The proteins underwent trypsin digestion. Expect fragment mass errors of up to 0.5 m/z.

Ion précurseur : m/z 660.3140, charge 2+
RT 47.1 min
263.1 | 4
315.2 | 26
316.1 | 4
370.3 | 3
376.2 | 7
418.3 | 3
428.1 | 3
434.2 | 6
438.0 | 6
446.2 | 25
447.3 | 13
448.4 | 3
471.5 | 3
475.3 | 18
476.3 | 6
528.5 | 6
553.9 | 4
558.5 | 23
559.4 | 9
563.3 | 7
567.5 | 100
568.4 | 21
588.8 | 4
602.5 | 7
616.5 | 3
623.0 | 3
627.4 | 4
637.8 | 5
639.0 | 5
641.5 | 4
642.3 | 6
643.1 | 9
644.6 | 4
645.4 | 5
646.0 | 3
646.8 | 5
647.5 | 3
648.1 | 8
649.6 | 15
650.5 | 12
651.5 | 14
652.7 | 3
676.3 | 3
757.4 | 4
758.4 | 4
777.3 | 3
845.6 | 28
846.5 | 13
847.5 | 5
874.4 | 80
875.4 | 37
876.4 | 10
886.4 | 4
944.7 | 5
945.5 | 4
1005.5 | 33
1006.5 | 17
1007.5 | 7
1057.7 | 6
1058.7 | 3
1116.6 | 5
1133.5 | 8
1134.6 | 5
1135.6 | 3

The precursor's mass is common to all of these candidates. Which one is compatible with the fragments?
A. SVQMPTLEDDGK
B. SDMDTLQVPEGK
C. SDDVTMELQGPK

A

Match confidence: 0.99
Peak assignments:
315.2 → b3
418.3 → a4
434.2 → y4
446.2 → b4
558.5 → y10-H2O^2
563.3 → y5
567.5 → y10^2
627.4 → b6-NH3
651.5 → p-H2O^2
676.3 → y6
757.4 → b7
777.3 → y7
874.4 → y8
875.4 → y8 13C
886.4 → b8
1005.5 → y9
1006.5 → y9 13C
1133.5 → y10
1134.6 → y10 13C